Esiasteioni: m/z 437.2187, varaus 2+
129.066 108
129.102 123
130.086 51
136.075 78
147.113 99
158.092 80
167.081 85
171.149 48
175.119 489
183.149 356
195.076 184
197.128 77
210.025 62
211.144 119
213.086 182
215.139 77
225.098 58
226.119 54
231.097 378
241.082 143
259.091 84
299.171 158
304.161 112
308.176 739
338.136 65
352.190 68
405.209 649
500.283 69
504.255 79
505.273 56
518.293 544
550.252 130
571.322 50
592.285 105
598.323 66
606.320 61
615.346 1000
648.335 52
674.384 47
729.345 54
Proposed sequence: EEPLTER (confident, 99%)
Chemical formula: C36H60N10O15; Share of listed intensity explained: 74%; Cleavages seen: 5 of 6; Protein: GPI alpha-1,4-mannosyltransferase I, catalytic subunit (PIGM, Q9H3S5); Position in protein: 413-419; Neutral mass: 872.423 Da
Marked peaks: {"175.119": "y1", "304.161": "y2", "405.209": "y3", "518.293": "y4", "615.346": "y5", "308.176": "y5^2", "259.091": "b2", "158.092": "y1-NH3", "500.283": "y4-H2O", "598.323": "y5-NH3", "299.171": "y5-H2O^2", "241.082": "b2-H2O", "338.136": "b3-H2O", "231.097": "a2", "183.149": "int(PL-CO)", "197.128": "int(LT-H2O)", "211.144": "int(PL)", "215.139": "int(LT)"}

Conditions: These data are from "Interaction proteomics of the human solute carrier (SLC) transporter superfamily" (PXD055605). Sample source (organism): Homo sapiens. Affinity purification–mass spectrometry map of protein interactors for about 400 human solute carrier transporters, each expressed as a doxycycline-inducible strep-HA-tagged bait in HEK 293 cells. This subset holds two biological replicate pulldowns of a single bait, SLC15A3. The proteins had been digested by trypsin. The measurements used Q Exactive as the mass spectrometer and HCD for fragmentation.